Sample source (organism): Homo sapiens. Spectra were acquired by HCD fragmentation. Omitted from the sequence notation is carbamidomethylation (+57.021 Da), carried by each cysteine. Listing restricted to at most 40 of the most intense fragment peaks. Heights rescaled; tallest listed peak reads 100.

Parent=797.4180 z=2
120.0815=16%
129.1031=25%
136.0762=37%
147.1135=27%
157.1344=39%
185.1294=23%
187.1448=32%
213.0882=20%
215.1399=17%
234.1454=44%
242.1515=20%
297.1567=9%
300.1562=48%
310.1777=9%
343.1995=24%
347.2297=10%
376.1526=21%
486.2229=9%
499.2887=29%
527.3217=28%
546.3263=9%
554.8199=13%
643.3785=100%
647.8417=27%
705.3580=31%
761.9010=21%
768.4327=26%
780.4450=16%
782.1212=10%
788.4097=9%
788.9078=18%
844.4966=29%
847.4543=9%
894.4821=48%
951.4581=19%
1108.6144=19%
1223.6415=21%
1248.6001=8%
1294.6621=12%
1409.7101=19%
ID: ALDADTINHPAQLSK
Confidence: 99%
Competing matches: none found
PTMs: none; Molecular formula: C68H112N20O24; Precursor mass error: +3.5 ppm; Intensity explained: 70%; Protein match: Voltage-dependent L-type calcium channel subunit beta-1 (CACNB1, Q02641); Taxon: Homo sapiens; Measured neutral mass: 1592.821 Da; Residues the ladder does not order: T6-I7, A11-Q12
Identified fragments: 147.1135 y1; 234.1454 y2; 347.2297 y3; 546.3263 y5; 643.3785 y6; 780.4450 y7; 894.4821 y8; 1108.6144 y10; 1223.6415 y11; 647.8417 y12(2+); 1409.7101 y13; 705.3580 y13(2+); 761.9010 y14(2+); 185.1294 b2; 300.1562 b3; 486.2229 b5; 951.4581 b9; 129.1031 y1-H2O; 157.1344 a2; 788.4097 precursor-H2O(2+); 788.9078 precursor-NH3(2+); 187.1448 int TI-CO; 215.1399 int TI; 242.1515 int QL; 297.1567 int PAQ